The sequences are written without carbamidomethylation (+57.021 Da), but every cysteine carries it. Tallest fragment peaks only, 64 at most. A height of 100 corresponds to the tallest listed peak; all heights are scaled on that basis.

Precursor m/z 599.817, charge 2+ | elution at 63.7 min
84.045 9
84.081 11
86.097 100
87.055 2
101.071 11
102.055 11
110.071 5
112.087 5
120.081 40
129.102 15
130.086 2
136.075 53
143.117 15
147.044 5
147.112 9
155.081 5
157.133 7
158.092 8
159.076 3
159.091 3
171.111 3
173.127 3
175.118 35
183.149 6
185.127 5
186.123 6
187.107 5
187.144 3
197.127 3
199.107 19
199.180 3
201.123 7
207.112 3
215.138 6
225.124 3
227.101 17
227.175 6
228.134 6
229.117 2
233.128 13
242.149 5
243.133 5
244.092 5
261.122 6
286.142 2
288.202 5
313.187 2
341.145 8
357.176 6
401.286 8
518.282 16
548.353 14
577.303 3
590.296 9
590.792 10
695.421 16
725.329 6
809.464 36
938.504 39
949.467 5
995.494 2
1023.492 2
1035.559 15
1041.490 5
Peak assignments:
84.045 → immonium E-18
86.097 → immonium L/I
87.055 → immonium N
102.055 → immonium E
112.087 → immonium R-17
120.081 → immonium F
136.075 → immonium Y
158.092 → y1-17
175.118 → y1
199.107 → int. PE-28
199.180 → int. LL-28
227.101 → int. PE
227.175 → int. LL
233.128 → a2
244.092 → int. EN
261.122 → b2
288.202 → y2
341.145 → int. PEN
401.286 → y3
518.282 → y8^2
548.353 → y4
695.421 → y5
809.464 → y6
938.504 → y7
1035.559 → y8
Top hit: YPENFFLLR (more likely than not); or YPENFFILR (less likely)
These differ only by I and L, which have the same mass.

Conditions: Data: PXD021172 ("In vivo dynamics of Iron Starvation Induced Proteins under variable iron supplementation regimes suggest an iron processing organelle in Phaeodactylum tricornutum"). Organism(s): Phaeodactylum tricornutum. The protein sample was treated with trypsin for digestion. Analysis was carried out on Q Exactive Plus.